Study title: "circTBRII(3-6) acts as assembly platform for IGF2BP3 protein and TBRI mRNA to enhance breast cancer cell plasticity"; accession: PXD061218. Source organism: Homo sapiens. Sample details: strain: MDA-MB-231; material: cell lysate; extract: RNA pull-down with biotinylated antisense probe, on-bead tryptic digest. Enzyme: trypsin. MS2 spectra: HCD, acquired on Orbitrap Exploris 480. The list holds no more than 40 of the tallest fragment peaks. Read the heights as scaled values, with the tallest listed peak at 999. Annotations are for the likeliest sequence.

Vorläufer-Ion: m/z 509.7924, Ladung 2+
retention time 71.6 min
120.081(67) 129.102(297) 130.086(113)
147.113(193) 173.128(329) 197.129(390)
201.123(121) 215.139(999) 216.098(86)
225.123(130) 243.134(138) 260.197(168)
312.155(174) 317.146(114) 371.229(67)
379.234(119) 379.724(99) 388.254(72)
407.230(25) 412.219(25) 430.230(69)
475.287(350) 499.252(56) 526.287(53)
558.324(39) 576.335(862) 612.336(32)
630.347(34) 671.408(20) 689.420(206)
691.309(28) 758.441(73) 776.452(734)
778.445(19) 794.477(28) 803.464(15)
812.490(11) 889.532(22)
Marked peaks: {"y1-H2O+": 129.102, "y1-NH3+": 130.086, "y1+": 147.113, "internal LS-CO": 173.128, "internal LS": 201.123, "a2+": 215.139, "internal SQ": 216.098, "b2-H2O+": 225.123, "b2+": 243.134, "y2+": 260.197, "b3-H2O+": 312.155, "internal TSQ": 317.146, "y3-NH3+": 371.229, "y7-H2O++": 379.724, "y3+": 388.254, "internal LTSQ": 430.230, "y4+": 475.287, "b5-H2O+": 526.287, "y5-H2O+": 558.324, "y5+": 576.335, "y6-H2O+": 671.408, "y6+": 689.420, "y7-H2O+": 758.441, "y7+": 776.452, "y8+": 889.532}
Suggested sequence: ELSLTSQLK (prob. 0.99)
Mods: none | Mass error: -0.4 ppm | From protein: CST complex subunit STN1 (STN1, Q9H668) | Protein positions: 106-114 | Organism: Homo sapiens | Neutral mass: 1017.570 Da | Order taken from the database: none